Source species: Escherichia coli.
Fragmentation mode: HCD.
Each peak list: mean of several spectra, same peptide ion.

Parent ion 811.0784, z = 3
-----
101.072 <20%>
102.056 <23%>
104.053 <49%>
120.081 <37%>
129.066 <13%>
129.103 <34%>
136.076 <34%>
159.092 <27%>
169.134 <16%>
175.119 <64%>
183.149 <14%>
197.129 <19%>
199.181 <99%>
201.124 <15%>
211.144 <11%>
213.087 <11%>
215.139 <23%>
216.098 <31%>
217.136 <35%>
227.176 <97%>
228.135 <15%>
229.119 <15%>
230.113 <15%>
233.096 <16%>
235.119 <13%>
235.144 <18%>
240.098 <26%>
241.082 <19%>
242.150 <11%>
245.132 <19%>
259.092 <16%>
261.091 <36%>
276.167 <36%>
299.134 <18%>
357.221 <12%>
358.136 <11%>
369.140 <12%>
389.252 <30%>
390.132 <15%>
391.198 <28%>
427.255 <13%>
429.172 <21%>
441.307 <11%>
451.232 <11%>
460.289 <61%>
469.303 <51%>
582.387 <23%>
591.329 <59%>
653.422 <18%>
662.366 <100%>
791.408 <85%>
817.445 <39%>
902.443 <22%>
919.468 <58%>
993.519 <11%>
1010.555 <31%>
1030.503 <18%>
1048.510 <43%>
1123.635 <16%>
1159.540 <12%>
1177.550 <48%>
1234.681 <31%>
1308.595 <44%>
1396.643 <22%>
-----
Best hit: ILELLAQNDIMEEQEAMALTR
Probability correct: 99%
Alternatives: none in contention
PTMs: none
Chemical formula: C103H175N27O36S2
Explained intensity: 74%
Cleavages seen: 16 of 20
Residues the ladder does not order: E3-L4, Q7-D9
Assignments:
175.119,y1
276.167,y2
389.252,y3
460.289,y4
591.329,y5
662.366,y6
791.408,y7
919.468,y8
1048.510,y9
1177.550,y10
1308.595,y11
227.176,b2
469.303,b4
582.387,b5
653.422,b6
1010.555,b9
1123.635,b10
902.443,y8-NH3
451.232,y8-H2O++
1030.503,y9-H2O
993.519,b9-NH3
199.181,a2
441.307,a4
197.129,int. LT-H2O
201.124,int. DI-CO
215.139,int. LT
217.136,int. IM-CO
229.119,int. DI
233.096,int. ME-CO
241.082,int. EE-H2O
245.132,int. IM
259.092,int. EE
261.091,int. ME
358.136,int. QND
390.132,int. MEE
427.255,int. ELLA
429.172,int. AQND
101.072,immonium Q
102.056,immonium E
104.053,immonium M